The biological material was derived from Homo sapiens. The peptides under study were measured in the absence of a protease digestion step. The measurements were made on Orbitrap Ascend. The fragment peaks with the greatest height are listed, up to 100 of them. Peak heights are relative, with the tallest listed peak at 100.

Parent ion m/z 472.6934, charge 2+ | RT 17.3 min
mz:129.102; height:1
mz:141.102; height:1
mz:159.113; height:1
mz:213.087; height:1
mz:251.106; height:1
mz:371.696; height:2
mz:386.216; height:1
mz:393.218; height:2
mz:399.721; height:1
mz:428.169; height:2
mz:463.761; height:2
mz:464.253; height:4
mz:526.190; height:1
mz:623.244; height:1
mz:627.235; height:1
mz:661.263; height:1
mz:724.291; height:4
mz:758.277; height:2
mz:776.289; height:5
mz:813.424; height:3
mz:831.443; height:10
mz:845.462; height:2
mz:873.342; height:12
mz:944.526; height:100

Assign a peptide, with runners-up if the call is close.
* APDSGHETM (99%)

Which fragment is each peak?
y8 873.34
y7 776.29
y8-H2O++ 428.17
y7-H2O 758.28
y2 251.11
a2 141.10
y6 661.26

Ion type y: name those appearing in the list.
y2, y6, y7 and y8.

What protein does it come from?
Keratinocyte differentiation factor 1 (KDF1, Q8NAX2), residues 330 to 338.